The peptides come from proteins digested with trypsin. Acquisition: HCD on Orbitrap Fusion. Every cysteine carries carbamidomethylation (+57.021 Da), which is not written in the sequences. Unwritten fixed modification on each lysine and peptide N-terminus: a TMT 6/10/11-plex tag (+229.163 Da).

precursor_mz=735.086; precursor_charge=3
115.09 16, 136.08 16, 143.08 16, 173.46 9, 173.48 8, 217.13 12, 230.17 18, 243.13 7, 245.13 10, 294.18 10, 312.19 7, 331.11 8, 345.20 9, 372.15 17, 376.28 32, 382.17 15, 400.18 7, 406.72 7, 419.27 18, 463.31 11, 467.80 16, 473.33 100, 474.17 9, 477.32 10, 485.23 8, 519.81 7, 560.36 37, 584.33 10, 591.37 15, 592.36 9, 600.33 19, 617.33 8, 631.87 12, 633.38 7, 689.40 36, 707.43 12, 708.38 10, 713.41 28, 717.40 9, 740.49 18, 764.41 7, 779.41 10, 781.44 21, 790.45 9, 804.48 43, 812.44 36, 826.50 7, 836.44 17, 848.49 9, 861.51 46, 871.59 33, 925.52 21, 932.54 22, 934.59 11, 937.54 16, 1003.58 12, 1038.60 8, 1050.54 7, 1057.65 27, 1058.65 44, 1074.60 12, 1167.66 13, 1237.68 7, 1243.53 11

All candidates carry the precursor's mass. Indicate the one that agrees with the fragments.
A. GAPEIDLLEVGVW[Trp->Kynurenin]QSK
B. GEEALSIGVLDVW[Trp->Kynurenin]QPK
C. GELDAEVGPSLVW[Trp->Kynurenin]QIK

Option A, GAPEIDLLEVGVW[Trp->Kynurenin]QSK.

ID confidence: 0.90
Interpreted peaks: b6 = 812.44 | y1 = 376.28 | y4 = 781.44 | b7 = 925.52 | intact tag = 230.17 | y6 = 937.54 | y3 = 591.37 | b9 = 1167.66 | y2 = 463.31 | b4 = 584.33 | b8 = 1038.60 | y4-NH3 = 764.41